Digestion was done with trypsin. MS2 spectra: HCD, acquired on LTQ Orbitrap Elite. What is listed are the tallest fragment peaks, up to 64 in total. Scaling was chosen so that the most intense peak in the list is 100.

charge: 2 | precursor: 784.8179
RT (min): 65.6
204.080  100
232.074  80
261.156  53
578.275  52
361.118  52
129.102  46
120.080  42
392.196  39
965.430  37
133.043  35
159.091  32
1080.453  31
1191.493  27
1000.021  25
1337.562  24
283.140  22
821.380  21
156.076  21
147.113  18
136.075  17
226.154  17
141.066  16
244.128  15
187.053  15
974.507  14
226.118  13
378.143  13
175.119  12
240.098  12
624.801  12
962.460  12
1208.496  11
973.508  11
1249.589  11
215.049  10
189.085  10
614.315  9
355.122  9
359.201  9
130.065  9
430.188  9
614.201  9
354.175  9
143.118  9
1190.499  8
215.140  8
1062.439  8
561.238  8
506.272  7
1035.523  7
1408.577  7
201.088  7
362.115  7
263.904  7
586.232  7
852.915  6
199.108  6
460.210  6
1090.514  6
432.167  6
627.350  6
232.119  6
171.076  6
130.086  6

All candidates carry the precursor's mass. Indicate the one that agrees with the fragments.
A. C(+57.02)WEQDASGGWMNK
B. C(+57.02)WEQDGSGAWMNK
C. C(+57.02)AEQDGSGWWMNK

C, that is, C(+57.02)AEQDGSGWWMNK.

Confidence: 99%
Assignments: y1-H2O 129.102, y1-NH3 130.086, a1 133.043, y1 147.113, Imm-W 159.091, int AE 201.088, a2 204.080, b2 232.074, y2-NH3 244.128, y2 261.156, b3 361.118, y3 392.196, int GWW 430.188, int WMN 432.167, y4 578.275, y6 821.380, y8 965.430, y9-H2O 1062.439, y9 1080.453, y10-H2O 1190.499, y10-NH3 1191.493, y11 1337.562